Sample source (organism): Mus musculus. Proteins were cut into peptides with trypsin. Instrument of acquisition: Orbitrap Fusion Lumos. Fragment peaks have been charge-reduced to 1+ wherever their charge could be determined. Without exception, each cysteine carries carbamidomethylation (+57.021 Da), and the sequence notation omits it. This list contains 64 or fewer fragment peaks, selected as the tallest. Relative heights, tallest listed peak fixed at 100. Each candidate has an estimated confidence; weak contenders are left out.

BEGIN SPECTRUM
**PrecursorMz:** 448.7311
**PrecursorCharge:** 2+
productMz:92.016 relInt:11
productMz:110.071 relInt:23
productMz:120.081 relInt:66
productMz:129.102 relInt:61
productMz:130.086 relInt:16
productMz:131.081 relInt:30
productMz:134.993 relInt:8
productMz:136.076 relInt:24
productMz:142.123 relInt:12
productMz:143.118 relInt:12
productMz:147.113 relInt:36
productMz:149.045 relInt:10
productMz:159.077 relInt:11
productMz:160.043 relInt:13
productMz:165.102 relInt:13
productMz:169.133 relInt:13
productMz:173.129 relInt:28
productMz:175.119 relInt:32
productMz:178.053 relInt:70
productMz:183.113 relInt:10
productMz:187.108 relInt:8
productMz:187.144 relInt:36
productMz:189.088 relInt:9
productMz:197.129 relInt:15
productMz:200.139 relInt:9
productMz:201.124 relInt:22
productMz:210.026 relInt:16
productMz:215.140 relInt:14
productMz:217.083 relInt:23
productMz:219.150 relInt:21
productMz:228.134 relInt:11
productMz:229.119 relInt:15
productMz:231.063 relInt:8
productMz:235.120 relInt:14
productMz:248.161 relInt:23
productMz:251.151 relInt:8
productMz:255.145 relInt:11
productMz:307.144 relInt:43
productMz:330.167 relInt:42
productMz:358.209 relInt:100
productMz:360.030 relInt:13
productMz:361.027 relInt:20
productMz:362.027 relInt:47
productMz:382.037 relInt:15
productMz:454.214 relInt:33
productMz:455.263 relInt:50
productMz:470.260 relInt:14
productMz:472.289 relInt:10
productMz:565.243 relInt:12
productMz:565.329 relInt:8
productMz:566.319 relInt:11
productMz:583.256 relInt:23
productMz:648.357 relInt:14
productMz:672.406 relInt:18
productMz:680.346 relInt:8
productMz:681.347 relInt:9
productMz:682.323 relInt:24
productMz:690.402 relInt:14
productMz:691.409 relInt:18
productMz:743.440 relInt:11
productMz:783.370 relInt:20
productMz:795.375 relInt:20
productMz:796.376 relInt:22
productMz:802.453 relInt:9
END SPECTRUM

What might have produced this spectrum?
ITVEFCK
Confidence in the match: secure, 99%

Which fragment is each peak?
147.113	y_1
307.144	y_2
454.214	y_3
583.256	y_4
682.323	y_5
783.370	y_6
215.140	b_2
129.102	y_1-H2O
130.086	y_1-NH3
565.243	y_4-H2O
197.129	b_2-H2O
187.144	a_2
330.167	int. TVE
120.081	immonium F

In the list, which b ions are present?
b2.